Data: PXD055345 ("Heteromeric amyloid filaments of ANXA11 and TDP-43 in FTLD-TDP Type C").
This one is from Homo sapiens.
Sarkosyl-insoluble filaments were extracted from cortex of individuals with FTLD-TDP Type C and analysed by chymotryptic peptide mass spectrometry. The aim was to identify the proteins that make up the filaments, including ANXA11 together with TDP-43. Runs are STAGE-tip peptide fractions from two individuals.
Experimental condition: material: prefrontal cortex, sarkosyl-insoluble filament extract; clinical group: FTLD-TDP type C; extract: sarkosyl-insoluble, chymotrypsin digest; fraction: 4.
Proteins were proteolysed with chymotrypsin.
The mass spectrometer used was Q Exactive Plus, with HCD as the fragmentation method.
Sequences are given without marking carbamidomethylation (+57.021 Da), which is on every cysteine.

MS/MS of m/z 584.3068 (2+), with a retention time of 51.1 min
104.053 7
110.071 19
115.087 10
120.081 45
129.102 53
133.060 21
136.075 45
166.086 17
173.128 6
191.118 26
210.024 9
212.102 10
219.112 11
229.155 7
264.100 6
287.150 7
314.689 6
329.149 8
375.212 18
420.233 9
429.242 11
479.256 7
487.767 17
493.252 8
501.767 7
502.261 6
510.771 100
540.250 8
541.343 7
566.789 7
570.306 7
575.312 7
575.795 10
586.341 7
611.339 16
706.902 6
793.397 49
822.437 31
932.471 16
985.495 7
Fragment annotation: 166.086 is y1 +F | 329.149 is y2 +Y | 540.250 is y4 +PN | 793.397 is y6 +PR | 219.112 is b2 +AF | 375.212 is b3 +R | 314.689 is b5++ +PR | 420.233 is b7++ +PN | 501.767 is b8++ +Y | 932.471 is y7-NH3 | 611.339 is b5-NH3 | 822.437 is b7-NH3 | 985.495 is b8-NH3 | 493.252 is b8-NH3++ | 191.118 is a2 | 575.795 is precursor-NH3++ | 212.102 is internal-PN | 120.081 is Imm-F | 136.075 is Imm-Y
Proposed peptide: AFRPRPNYF (prob. 99%)
Elemental formula: C56H78N16O12; Calculated monoisotopic mass: 1166.5985 Da; Precursor mass error: +0.5 ppm; Share of listed intensity explained: 51%; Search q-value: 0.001; Protein match: Ganglioside-induced differentiation-associated protein 1 (GDAP1, Q8TB36); Stretches of unproven order: A1-F2, P4-R5, P6-N7